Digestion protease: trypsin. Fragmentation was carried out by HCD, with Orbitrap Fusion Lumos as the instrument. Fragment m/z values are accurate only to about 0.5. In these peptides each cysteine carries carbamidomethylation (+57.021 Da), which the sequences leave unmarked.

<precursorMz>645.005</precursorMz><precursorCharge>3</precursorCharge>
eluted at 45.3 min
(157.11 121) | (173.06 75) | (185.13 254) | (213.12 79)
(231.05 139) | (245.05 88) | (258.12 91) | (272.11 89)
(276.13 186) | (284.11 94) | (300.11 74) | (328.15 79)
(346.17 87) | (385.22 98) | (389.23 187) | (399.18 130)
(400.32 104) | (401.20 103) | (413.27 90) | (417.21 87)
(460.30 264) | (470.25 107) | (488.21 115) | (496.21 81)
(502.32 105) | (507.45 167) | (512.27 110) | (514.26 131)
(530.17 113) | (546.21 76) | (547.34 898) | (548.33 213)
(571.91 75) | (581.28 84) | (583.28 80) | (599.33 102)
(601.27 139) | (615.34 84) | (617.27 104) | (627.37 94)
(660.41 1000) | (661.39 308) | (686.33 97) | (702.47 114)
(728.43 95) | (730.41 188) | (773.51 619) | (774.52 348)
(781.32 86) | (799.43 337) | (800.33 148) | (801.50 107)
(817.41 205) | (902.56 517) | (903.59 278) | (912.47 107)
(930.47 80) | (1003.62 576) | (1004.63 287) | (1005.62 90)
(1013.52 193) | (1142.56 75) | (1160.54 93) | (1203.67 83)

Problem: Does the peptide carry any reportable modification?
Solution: No.

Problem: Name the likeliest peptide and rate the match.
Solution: IADETAESLTEILSAIEK, probability 99%

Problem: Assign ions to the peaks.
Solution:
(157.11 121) a2 | (173.06 75) ? | (185.13 254) b2 | (213.12 79) ?
(231.05 139) ? | (245.05 88) ? | (258.12 91) y2-18 | (272.11 89) a3
(276.13 186) y2 | (284.11 94) ? | (300.11 74) b3 | (328.15 79) ?
(346.17 87) ? | (385.22 98) ? | (389.23 187) y3 | (399.18 130) ?
(400.32 104) ? | (401.20 103) ? | (413.27 90) ? | (417.21 87) ?
(460.30 264) y4 | (470.25 107) ? | (488.21 115) ? | (496.21 81) ?
(502.32 105) y9^2 or a5 | (507.45 167) b10-18^2 | (512.27 110) b5-18 | (514.26 131) ?
(530.17 113) b5 | (546.21 76) ? | (547.34 898) y5 | (548.33 213) y5 M+1
(571.91 75) b11-18^2 | (581.28 84) ? | (583.28 80) b6-18 | (599.33 102) ?
(601.27 139) b6 | (615.34 84) ? | (617.27 104) ? | (627.37 94) ?
(660.41 1000) y6 | (661.39 308) y6 M+1 | (686.33 97) ? | (702.47 114) y13^2
(728.43 95) b14-18^2 | (730.41 188) b7 | (773.51 619) y7 | (774.52 348) y7 M+1
(781.32 86) ? | (799.43 337) b8-18 | (800.33 148) b8-18 M+1 | (801.50 107) ?
(817.41 205) b8 or y15^2 | (902.56 517) y8 | (903.59 278) y8 M+1 | (912.47 107) b9-18
(930.47 80) b9 | (1003.62 576) y9 | (1004.63 287) y9 M+1 | (1005.62 90) ?
(1013.52 193) b10-18 | (1142.56 75) b11-18 | (1160.54 93) b11 | (1203.67 83) y11

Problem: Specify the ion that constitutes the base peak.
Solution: Identity of m/z 660.41: y6 - the last 6 residues (LSAIEK), charge 1+.

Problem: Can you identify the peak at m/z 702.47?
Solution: m/z 702.47 is identified as y13^2, representing the last 13 residues (AESLTEILSAIEK), charge 2+.